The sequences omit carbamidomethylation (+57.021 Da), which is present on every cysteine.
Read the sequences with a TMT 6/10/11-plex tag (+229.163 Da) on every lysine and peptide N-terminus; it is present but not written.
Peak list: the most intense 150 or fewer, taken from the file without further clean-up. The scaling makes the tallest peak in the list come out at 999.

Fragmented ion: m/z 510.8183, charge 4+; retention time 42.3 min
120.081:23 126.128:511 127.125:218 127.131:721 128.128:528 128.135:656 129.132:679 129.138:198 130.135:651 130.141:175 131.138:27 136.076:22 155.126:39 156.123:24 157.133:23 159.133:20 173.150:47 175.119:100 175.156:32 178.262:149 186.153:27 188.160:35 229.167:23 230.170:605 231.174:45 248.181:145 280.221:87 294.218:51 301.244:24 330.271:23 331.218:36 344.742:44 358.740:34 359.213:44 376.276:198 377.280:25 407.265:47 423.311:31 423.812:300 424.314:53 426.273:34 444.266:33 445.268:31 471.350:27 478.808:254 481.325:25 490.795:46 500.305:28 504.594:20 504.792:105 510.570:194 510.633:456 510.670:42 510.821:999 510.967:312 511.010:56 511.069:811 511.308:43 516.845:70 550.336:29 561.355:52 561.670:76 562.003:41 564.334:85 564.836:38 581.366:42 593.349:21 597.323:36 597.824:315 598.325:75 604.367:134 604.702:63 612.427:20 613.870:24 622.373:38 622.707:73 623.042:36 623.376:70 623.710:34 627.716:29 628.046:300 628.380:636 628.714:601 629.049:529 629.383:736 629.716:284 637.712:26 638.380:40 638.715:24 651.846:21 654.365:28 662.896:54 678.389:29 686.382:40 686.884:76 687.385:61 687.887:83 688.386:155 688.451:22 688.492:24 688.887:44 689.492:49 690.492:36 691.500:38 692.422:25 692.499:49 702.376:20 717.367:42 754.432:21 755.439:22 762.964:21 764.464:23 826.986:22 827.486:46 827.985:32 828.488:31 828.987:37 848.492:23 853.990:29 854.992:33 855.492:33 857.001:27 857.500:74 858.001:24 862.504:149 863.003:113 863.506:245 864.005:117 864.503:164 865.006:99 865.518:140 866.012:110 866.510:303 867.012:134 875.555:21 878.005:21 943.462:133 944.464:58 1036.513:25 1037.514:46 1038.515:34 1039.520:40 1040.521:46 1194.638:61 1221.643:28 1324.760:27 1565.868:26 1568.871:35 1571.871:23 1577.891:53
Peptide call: EKYEADLKK (confidence 99%)
Modifications: only the fixed ones | Precursor error: +0.1 ppm | Explained intensity: 46% | Precursor neutral mass: 2039.244 Da
Peak assignments:
- 126.128: tag reporter
- 127.125: tag reporter
- 127.131: tag reporter
- 128.128: tag reporter
- 128.135: tag reporter
- 129.132: tag reporter
- 129.138: tag reporter
- 130.135: tag reporter
- 130.141: tag reporter
- 131.138: tag reporter
- 136.076: immonium Y
- 230.170: intact tag
- 231.174: intact tag isotope
- 331.218: a1
- 358.740: b2++
- 359.213: b1
- 376.276: y1
- 377.280: y1 isotope
- 423.812: y3++
- 424.314: y3++ isotope
- 481.325: y4++
- 504.792: b4++
- 510.821: precursor++++
- 511.069: precursor++++ isotope
- 516.845: y5++
- 561.355: y8+++
- 581.366: y6++
- 597.824: b6++
- 598.325: b6++ isotope
- 654.365: b7++
- 662.896: y7++
- 862.504: b3-NH3
- 1194.638: b6

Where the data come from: Sample source (organism): Cricetulus griseus. Recorded for this sample: tmt channels: CHO-K1-IgG cells, CHL-YN-IgG cells, lung tissue (triplicates); fraction: 12. The proteins were cleaved with trypsin. Fragment spectra were generated by HCD and measured on Orbitrap Fusion Lumos.